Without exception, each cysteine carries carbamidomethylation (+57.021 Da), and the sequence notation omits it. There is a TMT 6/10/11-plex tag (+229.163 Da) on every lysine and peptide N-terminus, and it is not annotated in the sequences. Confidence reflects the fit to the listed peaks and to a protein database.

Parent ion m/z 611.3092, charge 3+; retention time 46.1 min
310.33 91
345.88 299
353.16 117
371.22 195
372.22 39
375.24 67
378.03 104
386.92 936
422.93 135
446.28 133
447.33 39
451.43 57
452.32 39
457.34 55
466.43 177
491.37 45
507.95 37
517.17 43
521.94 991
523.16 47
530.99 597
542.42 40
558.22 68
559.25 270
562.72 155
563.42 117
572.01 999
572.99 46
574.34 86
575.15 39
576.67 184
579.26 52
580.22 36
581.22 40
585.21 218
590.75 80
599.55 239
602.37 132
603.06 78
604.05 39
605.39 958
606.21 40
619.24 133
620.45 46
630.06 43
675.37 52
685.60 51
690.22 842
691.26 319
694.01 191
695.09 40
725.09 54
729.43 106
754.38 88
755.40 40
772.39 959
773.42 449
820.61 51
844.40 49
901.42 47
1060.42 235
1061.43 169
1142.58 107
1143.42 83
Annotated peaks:
| m/z | ion |
|---|---|
| 375.24 | y3 |
| 446.28 | y4 |
| 517.17 | y5 |
| 574.34 | y6 |
| 675.37 | y7 |
| 772.39 | y8 |
| 386.92 | y8++ |
| 901.42 | y9 |
| 451.43 | y9++ |
| 1142.58 | y12 |
| 572.01 | y12++ |
| 619.24 | b3 |
| 310.33 | b3++ |
| 690.22 | b4 |
| 844.40 | b6 |
| 1060.42 | b8 |
| 530.99 | b8++ |
| 579.26 | b9++ |
| 694.01 | b12++ |
| 729.43 | b13++ |
| 754.38 | y8-H2O |
| 562.72 | y12-H2O++ |
| 521.94 | b8-H2O++ |
| 605.39 | parent-H2O+++ |
| 447.33 | y4 13C |
| 575.15 | y6 13C |
| 691.26 | b4 13C |
| 755.40 | y8-H2O 13C |
| 773.42 | y8 13C |
| 1061.43 | b8 13C |
| 1143.42 | y12 13C |
Best match: TCQAPGSEPTGAASLR
ID confidence: 99%
Other contenders: -
Molecular formula: C72[13C]4H127N22[15N]O27S
Precursor error: -2.1 ppm
Cleavages seen: 10 of 15
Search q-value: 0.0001
Measured neutral mass: 1830.906 Da
Residues whose order the peaks leave open: T1-Q3, P5-G6, S14-R16

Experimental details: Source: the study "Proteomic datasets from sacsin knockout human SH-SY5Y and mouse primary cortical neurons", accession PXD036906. Taxonomy: Mus musculus. Protease used: trypsin. Method used for fragmentation: CID. Fragment tolerance: 0.5 m/z.